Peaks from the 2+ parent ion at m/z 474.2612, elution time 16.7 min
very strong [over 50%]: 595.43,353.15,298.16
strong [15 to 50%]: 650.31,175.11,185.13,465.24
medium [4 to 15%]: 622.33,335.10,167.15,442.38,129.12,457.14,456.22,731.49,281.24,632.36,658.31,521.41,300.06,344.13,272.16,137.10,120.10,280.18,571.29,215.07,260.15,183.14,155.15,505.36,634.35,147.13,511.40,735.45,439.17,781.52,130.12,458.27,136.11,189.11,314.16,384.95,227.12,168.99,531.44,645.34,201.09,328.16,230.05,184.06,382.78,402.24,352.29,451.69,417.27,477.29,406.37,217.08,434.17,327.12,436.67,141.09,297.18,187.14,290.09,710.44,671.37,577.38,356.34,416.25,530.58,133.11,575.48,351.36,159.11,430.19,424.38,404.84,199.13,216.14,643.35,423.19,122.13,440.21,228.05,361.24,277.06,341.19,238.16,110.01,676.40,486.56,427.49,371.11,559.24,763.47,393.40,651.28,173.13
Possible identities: {"R(+10.01)ADPAELR(+10.01)": "99%"}
Modifications: a heavy SILAC label on R1 and a heavy SILAC label on R8; Molecular formula: C26[13C]12H66N6[15N]8O13; Calculated monoisotopic mass: 946.5099 Da; Share of listed intensity explained: 43%; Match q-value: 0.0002; Observed mass: 946.508 Da; Residues the ladder does not order: R1-A2, P4-A5
Peak labels:
595.43 y5+
353.15 b3+
298.16 y2+
650.31 b6+
185.13 y1+
465.24 p-H2O++
622.33 a6+
335.10 b3-H2O+
167.15 y1-H2O+
281.24 y2-NH3+
632.36 b6-H2O+
521.41 b5+
280.18 y2-H2O+
710.44 y6+
238.16 b2+
651.28 b6+ M+1

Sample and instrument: The biological material was derived from Homo sapiens. The protease here was trypsin. Instrument used: Orbitrap Ascend. Fragmentation used: HCD. The fragment scans are low resolution (about ±0.5 m/z).